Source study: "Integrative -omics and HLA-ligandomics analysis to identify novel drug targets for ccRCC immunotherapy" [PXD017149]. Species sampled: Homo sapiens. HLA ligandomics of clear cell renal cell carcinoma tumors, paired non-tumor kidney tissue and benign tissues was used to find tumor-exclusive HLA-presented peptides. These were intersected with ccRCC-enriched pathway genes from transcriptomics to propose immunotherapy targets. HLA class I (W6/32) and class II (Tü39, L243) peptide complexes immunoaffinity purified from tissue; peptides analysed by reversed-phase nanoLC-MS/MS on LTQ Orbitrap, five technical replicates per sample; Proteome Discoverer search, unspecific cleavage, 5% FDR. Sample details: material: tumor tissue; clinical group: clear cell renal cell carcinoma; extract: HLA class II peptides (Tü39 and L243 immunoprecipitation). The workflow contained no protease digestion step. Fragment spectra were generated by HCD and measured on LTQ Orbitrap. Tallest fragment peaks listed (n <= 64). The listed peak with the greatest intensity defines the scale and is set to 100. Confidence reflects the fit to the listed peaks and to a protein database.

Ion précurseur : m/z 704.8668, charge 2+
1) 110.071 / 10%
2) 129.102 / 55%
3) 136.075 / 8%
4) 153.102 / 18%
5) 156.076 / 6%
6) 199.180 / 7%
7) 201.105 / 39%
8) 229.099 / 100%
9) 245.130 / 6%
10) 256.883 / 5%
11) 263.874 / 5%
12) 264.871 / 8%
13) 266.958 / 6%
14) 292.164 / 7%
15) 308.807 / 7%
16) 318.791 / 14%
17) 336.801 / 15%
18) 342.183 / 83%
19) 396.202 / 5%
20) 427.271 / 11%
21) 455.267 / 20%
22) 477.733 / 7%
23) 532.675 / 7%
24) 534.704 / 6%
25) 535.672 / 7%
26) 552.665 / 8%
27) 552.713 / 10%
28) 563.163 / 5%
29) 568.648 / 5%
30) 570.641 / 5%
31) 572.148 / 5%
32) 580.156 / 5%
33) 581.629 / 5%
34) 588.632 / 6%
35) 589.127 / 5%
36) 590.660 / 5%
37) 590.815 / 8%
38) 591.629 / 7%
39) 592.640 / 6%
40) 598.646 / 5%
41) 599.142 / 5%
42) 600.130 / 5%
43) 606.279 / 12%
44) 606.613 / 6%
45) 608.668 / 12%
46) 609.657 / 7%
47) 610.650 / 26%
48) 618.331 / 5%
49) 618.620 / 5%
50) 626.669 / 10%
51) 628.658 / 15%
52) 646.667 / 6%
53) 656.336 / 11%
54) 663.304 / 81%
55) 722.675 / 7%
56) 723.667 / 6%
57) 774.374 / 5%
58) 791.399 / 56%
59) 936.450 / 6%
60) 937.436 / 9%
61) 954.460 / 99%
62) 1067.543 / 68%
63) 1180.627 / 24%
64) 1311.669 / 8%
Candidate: PMIIYKGGTSREG [99%]
Formula: C61H101N17O19S
Calculated monoisotopic mass: 1407.7180 Da
Precursor mass error: +0.7 ppm
Intensity explained: 65%
Taxon: Homo sapiens
Observed mass: 1407.719 Da
Stretches of unproven order: G8-G13
Ion assignments:
mz,ion
136.075,imm Y
201.105,a2
229.099,b2
245.130,int MI
292.164,int YK
342.183,b3
396.202,y8++
427.271,a4
455.267,b4
477.733,y9++
590.815,y11++
606.279,y6
618.331,b5
656.336,y12++
663.304,y7
774.374,y8-NH3
791.399,y8
936.450,y9-H2O
937.436,y9-NH3
954.460,y9
1067.543,y10
1180.627,y11
1311.669,y12